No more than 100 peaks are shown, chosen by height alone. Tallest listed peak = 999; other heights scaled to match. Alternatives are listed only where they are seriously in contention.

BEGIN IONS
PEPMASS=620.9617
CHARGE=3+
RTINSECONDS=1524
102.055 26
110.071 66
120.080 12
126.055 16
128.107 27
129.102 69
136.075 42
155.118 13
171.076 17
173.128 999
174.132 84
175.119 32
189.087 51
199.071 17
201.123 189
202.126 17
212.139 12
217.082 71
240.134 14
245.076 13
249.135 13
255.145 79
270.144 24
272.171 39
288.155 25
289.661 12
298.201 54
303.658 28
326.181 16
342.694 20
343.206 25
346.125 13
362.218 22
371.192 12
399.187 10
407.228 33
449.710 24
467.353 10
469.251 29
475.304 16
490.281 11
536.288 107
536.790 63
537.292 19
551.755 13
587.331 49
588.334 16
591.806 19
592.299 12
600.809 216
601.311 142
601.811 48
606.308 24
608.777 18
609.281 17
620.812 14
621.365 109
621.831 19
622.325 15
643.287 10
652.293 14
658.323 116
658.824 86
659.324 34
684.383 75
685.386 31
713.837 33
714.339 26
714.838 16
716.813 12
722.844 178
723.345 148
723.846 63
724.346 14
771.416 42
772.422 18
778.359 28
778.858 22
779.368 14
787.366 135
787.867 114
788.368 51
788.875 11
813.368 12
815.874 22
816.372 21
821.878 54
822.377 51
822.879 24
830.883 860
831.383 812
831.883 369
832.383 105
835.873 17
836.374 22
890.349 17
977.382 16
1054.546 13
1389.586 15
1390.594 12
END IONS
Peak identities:
mz,ion
175.119,y1+ +R
272.171,y2+ +P
343.206,y3+ +A
490.281,y4+ +F
587.331,y5+ +P
684.383,y6+ +P
342.694,y6++
771.416,y7+ +S
536.288,y10++ +GSR
600.809,y11++ +E
658.323,y12++ +D
722.844,y13++ +E
787.366,y14++ +E
830.883,y15++ +S
201.123,b2+ +SL
288.155,b3+ +S
255.145,y2-NH3+
326.181,y3-NH3+
1054.546,y10-NH3+
591.806,y11-H2O++
592.299,y11-NH3++
713.837,y13-H2O++
778.359,y14-H2O++
821.878,y15-H2O++
270.144,b3-H2O+
399.187,b4-H2O+
173.128,a2+
189.087,internal SE-CO
199.071,internal SE-H2O
217.082,internal SE
245.076,internal ED
346.125,internal SEE
102.055,imm. E
120.080,imm. F
174.132,a2+ isotope
202.126,b2+ isotope
536.790,y10++ isotope
537.292,y10++ 2nd isotope
588.334,y5+ isotope
601.311,y11++ isotope
601.811,y11++ 2nd isotope
658.824,y12++ isotope
659.324,y12++ 2nd isotope
685.386,y6+ isotope
714.339,y13-H2O++ isotope
714.838,y13-H2O++ 2nd isotope
723.345,y13++ isotope
723.846,y13++ 2nd isotope
724.346,y13++ 3rd isotope
772.422,y7+ isotope
778.858,y14-H2O++ isotope
787.867,y14++ isotope
788.368,y14++ 2nd isotope
788.875,y14++ 3rd isotope
822.377,y15-H2O++ isotope
822.879,y15-H2O++ 2nd isotope
831.383,y15++ isotope
831.883,y15++ 2nd isotope
832.383,y15++ 3rd isotope
Leading candidate: SLSEEDEGSRSPPFAPR
Probability: 0.99
Mods: none; Monoisotopic mass: 1859.8650 Da; Precursor mass error: -0.9 ppm; Neutral mass: 1859.863 Da; Order taken from the database: S1-L2, G8-R10

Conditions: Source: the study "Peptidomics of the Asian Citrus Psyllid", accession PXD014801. Biological source: Diaphorina citri. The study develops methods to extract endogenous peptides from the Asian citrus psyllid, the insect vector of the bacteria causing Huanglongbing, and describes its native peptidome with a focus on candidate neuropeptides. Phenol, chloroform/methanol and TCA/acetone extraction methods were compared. No protease was added before measurement. The instrument was Orbitrap Fusion Lumos.